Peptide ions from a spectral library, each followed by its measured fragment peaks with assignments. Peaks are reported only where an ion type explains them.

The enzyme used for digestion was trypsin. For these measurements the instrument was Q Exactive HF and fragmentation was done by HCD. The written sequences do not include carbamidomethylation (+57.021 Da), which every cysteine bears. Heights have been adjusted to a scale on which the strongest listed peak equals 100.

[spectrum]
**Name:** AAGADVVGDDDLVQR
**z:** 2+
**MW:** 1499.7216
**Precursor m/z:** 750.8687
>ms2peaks
1358.654/4 "y13"
1230.597/21 "y11"
1115.569/15 "y10"
1016.502/71 "y9"
917.432/100 "y8"
860.406/9 "y7"
745.383/9 "y6"
630.357/7 "y5"
584.304/7 "b7"
556.310/1 "a7"
515.331/8 "y4"
485.234/30 "b6"
467.223/11 "b6-H2O"
457.241/14 "a6"
402.242/2 "y3"
386.164/25 "b5"
385.206/1 "internal ADVV"
368.155/19 "b5-H2O"
343.161/11 "internal GADV"
315.129/14 "internal AGAD"
303.177/8 "y2"
286.139/2 "internal ADV"
271.142/10 "b4"
244.093/14 "internal GAD"
243.145/11 "a4"
200.103/23 "b3"
175.120/7 "y1"
143.082/8 "b2"
129.066/2 "internal AG"
115.087/6 "a2"
101.071/1 "immonium Q"
Conf.: 99%

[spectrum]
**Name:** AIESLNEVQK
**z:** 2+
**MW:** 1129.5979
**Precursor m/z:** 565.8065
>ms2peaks
946.486/55 "y8"
928.471/9 "y8-H2O"
817.441/38 "y7"
730.406/11 "y6"
617.323/16 "y5"
503.285/3 "y4"
444.209/2 "internal ESLN"
383.192/7 "b4-H2O"
374.239/7 "y3"
343.159/2 "internal NEV"
314.172/3 "b3"
275.170/8 "y2"
258.145/7 "y2-NH3"
244.092/2 "internal NE"
201.124/2 "internal SL"
185.128/36 "b2"
157.134/100 "a2"
147.112/11 "y1"
130.086/4 "y1-NH3"
129.103/30 "y1-H2O"
Conf.: 99%